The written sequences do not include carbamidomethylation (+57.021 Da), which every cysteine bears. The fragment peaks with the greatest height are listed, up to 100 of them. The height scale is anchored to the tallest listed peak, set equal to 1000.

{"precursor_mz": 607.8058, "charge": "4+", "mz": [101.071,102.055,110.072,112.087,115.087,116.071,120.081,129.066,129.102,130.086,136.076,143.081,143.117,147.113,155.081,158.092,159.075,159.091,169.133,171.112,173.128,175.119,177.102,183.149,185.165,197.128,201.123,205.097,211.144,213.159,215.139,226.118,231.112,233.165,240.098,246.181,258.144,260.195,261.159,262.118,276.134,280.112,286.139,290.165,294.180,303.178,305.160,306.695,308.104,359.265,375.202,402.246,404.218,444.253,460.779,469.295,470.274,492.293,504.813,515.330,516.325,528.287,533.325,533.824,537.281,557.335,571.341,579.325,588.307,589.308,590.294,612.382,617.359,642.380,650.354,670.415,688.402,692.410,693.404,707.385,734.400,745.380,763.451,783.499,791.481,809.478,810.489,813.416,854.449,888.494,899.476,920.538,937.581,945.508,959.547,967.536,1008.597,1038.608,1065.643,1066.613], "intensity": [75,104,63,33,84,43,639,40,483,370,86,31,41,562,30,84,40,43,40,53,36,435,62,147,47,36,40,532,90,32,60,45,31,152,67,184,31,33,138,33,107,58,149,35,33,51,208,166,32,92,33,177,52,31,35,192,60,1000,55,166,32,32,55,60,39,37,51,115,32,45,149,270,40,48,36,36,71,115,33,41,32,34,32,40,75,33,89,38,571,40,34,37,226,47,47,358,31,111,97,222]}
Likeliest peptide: IFNPPKDDMKDDITGEPLVQR (90%)
PTMs: none; Formula: C106H170N28O35S; Mass error: -6.7 ppm; Share of listed intensity explained: 22%; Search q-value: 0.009; Source protein: Adenylate kinase (adk-1, Q9HE76); Organism: Neurospora crassa; Order not fixed by the main ion series: I1-F2, P4-E16
Labelled peaks:
m/z 101.071: Q immonium
m/z 102.055: E immonium
m/z 112.087: R-NH3 immonium
m/z 120.081: F immonium
m/z 158.092: y1-NH3
m/z 175.119: y1
m/z 233.165: a2
m/z 261.159: b2
m/z 303.178: y2
m/z 306.695: y5++
m/z 375.202: b3
m/z 402.246: y3
m/z 515.330: y4
m/z 612.382: y5

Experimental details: Source organism: Neurospora crassa. Recorded for this sample: strain: FGSC 2489; genotype: wild type; medium: Vogel's salts, pre-grown on 2% sucrose; treatment: glucomannodextrins; dose: 2 mM; time: 2 minute. Cleavage enzyme: trypsin. The mass spectrometer used for acquisition was Q Exactive.